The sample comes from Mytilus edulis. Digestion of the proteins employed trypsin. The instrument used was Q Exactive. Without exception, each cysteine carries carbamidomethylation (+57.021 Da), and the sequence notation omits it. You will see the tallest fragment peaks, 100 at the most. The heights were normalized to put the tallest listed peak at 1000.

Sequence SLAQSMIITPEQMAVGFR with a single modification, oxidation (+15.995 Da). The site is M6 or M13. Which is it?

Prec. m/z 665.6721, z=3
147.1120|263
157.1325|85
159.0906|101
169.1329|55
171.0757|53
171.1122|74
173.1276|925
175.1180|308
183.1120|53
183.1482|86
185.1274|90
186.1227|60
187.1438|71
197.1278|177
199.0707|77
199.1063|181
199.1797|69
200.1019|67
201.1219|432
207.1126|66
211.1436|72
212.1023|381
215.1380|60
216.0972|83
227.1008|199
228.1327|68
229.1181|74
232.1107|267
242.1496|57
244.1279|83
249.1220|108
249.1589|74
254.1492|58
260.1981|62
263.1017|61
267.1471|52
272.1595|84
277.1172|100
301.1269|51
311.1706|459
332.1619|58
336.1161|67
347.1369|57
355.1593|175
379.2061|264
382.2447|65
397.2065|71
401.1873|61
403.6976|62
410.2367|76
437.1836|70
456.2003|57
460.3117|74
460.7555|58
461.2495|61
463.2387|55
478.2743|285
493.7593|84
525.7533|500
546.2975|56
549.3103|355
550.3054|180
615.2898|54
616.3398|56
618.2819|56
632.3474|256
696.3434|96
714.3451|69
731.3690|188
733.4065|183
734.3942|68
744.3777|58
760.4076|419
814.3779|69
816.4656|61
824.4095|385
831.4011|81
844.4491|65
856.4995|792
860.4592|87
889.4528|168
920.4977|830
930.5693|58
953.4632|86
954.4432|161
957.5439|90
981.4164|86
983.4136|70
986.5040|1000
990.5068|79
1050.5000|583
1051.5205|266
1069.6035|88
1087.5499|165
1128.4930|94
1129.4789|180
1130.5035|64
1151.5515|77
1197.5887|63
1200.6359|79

The peptide is SLAQSMIITPEQM(+15.99)AVGFR, with the modification on M13. ion(s): y9^2 at 525.7533, y7 at 824.4095 and y9 at 1050.5000 | fits: M13 | does not fit: M6.

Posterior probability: 0.99
Marked peaks: y1 = 175.12, y3 = 379.21, y4 = 478.27, y5 = 549.31, y6 = 696.34, y7 = 824.41, y9 = 1050.50, y9^2 = 525.75, y10 = 1151.55, b2 = 201.12, b3 = 272.16, b6 = 618.28, b7 = 731.37, b8 = 844.45, y4-NH3 = 461.25, y6-CH4SO = 632.35, y7-CH4SO = 760.41, y8-CH4SO = 889.45, y9-CH4SO = 986.50, y10-CH4SO = 1087.55, y11-CH4SO = 1200.64, b2-H2O = 183.11, b3-H2O = 254.15, b7-NH3 = 714.35, a2 = 173.13, a8 = 816.47, int(AVG) = 228.13, int(SMI) = 332.16, int(QSM) = 347.14, int(PEQ) = 355.16